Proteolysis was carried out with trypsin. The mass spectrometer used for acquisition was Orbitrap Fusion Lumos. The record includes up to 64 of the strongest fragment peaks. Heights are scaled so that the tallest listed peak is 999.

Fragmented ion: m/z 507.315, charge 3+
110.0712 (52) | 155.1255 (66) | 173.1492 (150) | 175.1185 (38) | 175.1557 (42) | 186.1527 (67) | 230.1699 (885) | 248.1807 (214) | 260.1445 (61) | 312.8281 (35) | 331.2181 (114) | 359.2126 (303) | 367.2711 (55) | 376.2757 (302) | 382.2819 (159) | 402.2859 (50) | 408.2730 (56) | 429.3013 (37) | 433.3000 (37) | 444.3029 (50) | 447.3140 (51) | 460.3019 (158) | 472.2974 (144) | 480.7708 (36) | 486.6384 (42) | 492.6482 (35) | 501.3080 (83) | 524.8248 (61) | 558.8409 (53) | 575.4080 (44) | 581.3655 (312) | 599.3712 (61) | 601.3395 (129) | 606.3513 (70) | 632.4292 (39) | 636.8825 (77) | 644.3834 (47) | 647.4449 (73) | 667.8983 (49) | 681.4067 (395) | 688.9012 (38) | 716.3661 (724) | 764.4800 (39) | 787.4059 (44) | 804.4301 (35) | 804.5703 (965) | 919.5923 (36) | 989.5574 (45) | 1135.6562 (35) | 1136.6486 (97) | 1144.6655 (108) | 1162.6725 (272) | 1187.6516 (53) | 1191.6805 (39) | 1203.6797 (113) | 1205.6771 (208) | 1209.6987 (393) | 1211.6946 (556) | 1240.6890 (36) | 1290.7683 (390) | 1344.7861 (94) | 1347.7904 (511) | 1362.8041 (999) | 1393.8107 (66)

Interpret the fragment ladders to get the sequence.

Neutral mass 1518.923 Da (precursor m/z 507.315, 3+).

From the C-terminus, the y series, with water plus one proton (19.018) as its origin:
y1 376.2757: +357.2579 = K(+229.16)
y3 804.5703: +428.2946 = a gap (could be A + K(+229.16), in either order)
y4 919.5923: +115.0220 = D
What is left from the last y ion to MH+: 600.34 = a stretch that the mass alone does not identify

b series, reading in from the N-terminus, initial value a proton (1.007):
b1 359.2126: +358.2053 = E with the terminal +229.16
b2 472.2974: +113.0848 = L/I
b3 601.3395: +129.0421 = E
b4 716.3661: +115.0266 = D
b5 787.4059: +71.0398 = A
b6 1144.6655: +357.2596 = K(+229.16)
What is left from the last b ion to MH+ less water: 357.25 = K(+229.16)

We match the spectrum to [TMT6plex]-ELEDAK[TMT6plex]K[TMT6plex], calculated mass 1518.923 Da. Caveat: nothing in these steps tells L from I.

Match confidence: 99%
Peak assignments: 376.2757 y1, 367.2711 y2^2, 804.5703 y3, 919.5923 y4, 460.3019 y4^2, 524.8248 y5^2, 581.3655 y6^2, 359.2126 b1, 472.2974 b2, 601.3395 b3, 716.3661 b4, 787.4059 b5, 1144.6655 b6, 331.2181 a1, 444.3029 a2, 501.3080 precursor-H2O^3, 230.1699 cleaved tag